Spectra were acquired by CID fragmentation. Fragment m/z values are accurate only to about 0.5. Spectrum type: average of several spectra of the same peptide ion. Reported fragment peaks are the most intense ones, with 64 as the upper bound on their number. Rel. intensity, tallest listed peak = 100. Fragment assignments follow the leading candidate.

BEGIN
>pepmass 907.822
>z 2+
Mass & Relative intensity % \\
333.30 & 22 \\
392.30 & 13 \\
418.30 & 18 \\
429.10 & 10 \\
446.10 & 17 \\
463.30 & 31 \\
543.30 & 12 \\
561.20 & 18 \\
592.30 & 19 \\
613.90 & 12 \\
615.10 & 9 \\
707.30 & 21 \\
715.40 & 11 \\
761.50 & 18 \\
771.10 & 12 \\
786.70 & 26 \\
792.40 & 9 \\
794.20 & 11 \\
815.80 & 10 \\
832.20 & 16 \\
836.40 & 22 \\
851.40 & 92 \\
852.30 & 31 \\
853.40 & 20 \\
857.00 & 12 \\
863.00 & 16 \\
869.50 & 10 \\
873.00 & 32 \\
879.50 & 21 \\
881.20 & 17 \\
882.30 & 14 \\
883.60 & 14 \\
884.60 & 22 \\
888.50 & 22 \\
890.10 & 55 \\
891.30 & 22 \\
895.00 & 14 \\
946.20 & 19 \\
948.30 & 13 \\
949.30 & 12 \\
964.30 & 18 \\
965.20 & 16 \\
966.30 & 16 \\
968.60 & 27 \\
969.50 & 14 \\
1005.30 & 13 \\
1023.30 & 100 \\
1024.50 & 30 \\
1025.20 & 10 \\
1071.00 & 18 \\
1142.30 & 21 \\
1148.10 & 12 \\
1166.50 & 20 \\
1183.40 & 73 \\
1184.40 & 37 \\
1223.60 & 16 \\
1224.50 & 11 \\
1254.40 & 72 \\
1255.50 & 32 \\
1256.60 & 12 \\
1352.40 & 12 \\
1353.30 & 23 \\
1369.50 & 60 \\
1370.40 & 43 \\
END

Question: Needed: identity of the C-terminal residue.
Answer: R (arginine).

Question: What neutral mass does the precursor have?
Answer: By the relation M = (m/z − 1.00728) × 2, M is 1813.629 Da.

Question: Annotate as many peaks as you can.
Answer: b3+ 333.30 | y3+ 392.30 | a4+ 418.30 | b4+ 446.10 | y4+ 463.30 | b5-H2O+ 543.30 | b5+ 561.20 | y5+ 592.30 | y6+ 707.30 | b7+ 792.40 | y7+ 794.20 | y8+ 851.40 | y8+ isotope 852.30 | b9-H2O+ 946.20 | b9+ 964.30 | y9+ 966.30 | y10+ 1023.30 | y11-NH3+ 1166.50 | y11+ 1183.40 | y11+ isotope 1184.40 | b12+ 1223.60 | b12+ isotope 1224.50 | y12+ 1254.40 | y12+ isotope 1255.50 | b13+ 1352.40 | y13+ 1369.50 | y13+ isotope 1370.40

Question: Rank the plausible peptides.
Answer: C(+57.02)DGIDAC(+57.02)GDGSDEAGC(+57.02)R
Match confidence: very high
Next best: none

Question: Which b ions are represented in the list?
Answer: b3, b4, b5, b7, b9, b12 and b13.

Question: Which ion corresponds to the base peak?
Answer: m/z 1023.30 is due to y10+, that is, the last 10 residues (GDGSDEAGCR), charge 1+.